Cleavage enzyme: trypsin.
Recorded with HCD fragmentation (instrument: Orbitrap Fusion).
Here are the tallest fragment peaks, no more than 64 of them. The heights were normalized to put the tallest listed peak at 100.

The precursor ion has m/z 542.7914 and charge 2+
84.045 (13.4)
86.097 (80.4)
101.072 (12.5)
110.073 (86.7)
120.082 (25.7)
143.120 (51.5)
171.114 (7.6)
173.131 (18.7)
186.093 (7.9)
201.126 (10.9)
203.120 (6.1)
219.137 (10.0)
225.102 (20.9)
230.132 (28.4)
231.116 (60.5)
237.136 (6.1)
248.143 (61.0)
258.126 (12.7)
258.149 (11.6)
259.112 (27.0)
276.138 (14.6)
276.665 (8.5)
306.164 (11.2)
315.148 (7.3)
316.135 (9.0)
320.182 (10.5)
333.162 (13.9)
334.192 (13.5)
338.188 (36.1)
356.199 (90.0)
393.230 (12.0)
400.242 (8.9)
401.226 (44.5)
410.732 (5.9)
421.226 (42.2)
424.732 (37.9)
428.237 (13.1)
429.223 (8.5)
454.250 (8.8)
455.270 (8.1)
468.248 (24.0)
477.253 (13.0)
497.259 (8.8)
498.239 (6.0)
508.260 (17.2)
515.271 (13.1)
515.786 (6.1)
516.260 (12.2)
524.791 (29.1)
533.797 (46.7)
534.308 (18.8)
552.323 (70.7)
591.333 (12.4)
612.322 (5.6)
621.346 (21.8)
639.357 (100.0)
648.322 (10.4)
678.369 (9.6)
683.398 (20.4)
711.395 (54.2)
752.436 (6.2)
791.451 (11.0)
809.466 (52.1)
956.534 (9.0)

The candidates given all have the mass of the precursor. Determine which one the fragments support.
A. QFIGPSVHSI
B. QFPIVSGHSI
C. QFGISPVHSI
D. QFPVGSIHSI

The answer is QFGISPVHSI, option C. How many b and y ions match? 9 for A, 6 for B, 13 for C and 6 for D.

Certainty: confident, 99%
Fragment ions: 219.137 = y2, 356.199 = y3, 455.270 = y4, 552.323 = y5, 276.665 = y5^2+, 639.357 = y6, 320.182 = y6^2+, 752.436 = y7, 809.466 = y8, 956.534 = y9, 276.138 = b2, 333.162 = b3, 477.253 = b9^2+, 201.126 = y2-H2O, 338.188 = y3-H2O, 534.308 = y5-H2O, 621.346 = y6-H2O, 791.451 = y8-H2O, 258.126 = b2-H2O, 259.112 = b2-NH3, 315.148 = b3-H2O, 316.135 = b3-NH3, 428.237 = b4-H2O, 429.223 = b4-NH3, 515.271 = b5-H2O, 612.322 = b6-H2O, 711.395 = b7-H2O, 424.732 = b8-H2O^2+, 468.248 = b9-H2O^2+, 101.072 = a1, 248.143 = a2, 533.797 = precursor-H2O^2+, 143.120 = int(GI-CO), 171.114 = int(GI), 225.102 = int(HS), 258.149 = int(GIS), 334.192 = int(PVH), 421.226 = int(SPVH), 84.045 = immonium Q-NH3, 86.097 = immonium L/I, 110.073 = immonium H, 120.082 = immonium F